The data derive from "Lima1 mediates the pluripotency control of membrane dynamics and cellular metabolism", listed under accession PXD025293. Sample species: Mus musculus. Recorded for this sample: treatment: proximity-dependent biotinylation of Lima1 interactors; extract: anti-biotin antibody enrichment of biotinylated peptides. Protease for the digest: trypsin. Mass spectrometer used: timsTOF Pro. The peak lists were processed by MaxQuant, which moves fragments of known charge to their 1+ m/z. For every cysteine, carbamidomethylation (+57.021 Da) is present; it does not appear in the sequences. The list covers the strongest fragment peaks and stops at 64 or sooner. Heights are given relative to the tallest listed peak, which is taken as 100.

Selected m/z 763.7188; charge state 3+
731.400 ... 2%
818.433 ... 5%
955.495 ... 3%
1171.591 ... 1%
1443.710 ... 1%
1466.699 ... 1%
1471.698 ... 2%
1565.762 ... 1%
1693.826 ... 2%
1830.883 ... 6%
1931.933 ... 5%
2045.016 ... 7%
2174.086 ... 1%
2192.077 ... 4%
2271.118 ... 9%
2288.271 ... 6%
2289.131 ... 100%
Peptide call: PFLTHQVFNSYHSETNLVR (99%)
Elemental formula: C104H153N29O30
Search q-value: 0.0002
From protein: Glycine dehydrogenase (decarboxylating), mitochondrial (Gldc, Q91W43)
Measured neutral mass: 2288.135 Da
Ions assigned: 731.400 [y6], 818.433 [y7], 955.495 [y8], 1171.591 [b10], 1443.710 [a12], 1466.699 [y12], 1471.698 [b12], 1565.762 [y13], 1693.826 [y14], 1830.883 [y15], 1931.933 [y16], 2045.016 [y17], 2174.086 [y18-18], 2192.077 [y18], 2289.131 [parent]